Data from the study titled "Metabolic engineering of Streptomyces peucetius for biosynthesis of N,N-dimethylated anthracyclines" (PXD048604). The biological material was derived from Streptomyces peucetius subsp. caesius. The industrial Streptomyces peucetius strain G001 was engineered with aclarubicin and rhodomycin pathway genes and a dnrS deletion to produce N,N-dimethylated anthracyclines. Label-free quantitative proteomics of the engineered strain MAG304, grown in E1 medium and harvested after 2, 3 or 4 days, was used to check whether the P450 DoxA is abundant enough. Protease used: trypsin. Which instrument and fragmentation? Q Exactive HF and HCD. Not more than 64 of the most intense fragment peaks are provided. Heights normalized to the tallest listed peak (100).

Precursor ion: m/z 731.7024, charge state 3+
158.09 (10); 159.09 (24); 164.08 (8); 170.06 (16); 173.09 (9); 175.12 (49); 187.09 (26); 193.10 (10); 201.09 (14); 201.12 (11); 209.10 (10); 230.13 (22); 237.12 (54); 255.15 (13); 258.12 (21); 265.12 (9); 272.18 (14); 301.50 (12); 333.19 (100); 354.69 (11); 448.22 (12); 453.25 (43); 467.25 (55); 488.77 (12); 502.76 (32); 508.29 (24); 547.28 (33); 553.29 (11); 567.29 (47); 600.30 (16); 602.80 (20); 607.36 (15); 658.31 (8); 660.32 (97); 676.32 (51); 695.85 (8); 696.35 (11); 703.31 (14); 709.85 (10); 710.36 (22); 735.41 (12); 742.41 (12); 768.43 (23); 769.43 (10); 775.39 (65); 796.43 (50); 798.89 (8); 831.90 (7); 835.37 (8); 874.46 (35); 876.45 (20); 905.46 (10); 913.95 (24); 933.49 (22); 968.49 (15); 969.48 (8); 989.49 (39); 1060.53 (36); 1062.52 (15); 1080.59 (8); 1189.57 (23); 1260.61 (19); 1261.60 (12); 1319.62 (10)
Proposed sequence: AWWRPVHAEADVVEVDGTR, 99%
Elemental formula: C98H145N29O29 | Calculated monoisotopic mass: 2192.0763 Da | Error: +4.1 ppm | Explained intensity: 66% | Cleavages seen: 14 of 18 | Stretches of unproven order: A1-W2, W3-R4, P5-V6, G17-T18
Fragment matches: 175.12 -> y1, 333.19 -> y3, 448.22 -> y4, 547.28 -> y5, 676.32 -> y6, 775.39 -> y7, 874.46 -> y8, 989.49 -> y9, 1060.53 -> y10, 1189.57 -> y11, 1260.61 -> y12, 968.49 -> y17++, 258.12 -> b2, 600.30 -> b4, 796.43 -> b6, 933.49 -> b7, 467.25 -> b7++, 502.76 -> b8++, 567.29 -> b9++, 602.80 -> b10++, 1319.62 -> b11, 660.32 -> b11++, 709.85 -> b12++, 158.09 -> y1-NH3, 230.13 -> a2, 768.43 -> a6, 173.09 -> internal AE-CO, 201.09 -> internal AE, 209.10 -> internal HA, 159.09 -> imm(W)